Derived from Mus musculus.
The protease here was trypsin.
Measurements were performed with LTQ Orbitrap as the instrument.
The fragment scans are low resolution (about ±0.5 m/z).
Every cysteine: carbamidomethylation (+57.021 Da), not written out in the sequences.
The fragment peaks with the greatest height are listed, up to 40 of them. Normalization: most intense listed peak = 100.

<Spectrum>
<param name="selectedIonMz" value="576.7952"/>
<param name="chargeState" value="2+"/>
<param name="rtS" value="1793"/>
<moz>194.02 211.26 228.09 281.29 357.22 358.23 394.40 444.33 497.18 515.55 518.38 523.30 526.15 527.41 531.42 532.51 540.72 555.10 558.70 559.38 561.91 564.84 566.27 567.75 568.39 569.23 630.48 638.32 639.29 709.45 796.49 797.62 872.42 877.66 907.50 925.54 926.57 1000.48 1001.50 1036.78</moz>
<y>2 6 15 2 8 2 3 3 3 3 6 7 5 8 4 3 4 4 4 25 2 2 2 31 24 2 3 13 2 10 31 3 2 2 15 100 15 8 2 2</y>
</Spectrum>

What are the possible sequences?
VQESADELQK[+6.0201]
Confidence: 99%

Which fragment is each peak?
y8: 925.54
parent-H2O(2+): 567.75
y7: 796.49
b2: 228.09
y8-H2O: 907.50
y8 M+1: 926.57
y5: 638.32
y6: 709.45
b9: 1000.48
y9(2+): 527.41
b3: 357.22
y4: 523.30
y9-H2O(2+): 518.38
b2-NH3: 211.26
b6: 630.48
b5: 515.55
b4: 444.33
b5-H2O: 497.18
y3: 394.40
y7 M+1: 797.62
b9 M+1: 1001.50
y2: 281.29
y5 M+1: 639.29
b8: 872.42
b3 M+1: 358.23

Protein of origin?
ADP-ribosylation factor 5 (Arf5, P84084), residues 100 to 109.

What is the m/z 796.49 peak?
The peak at m/z 796.49 comes from y7, that is, the last 7 residues (SADELQK), charge 1+.

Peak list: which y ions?
y2, y3, y4, y5, y6, y7, y8 and y9.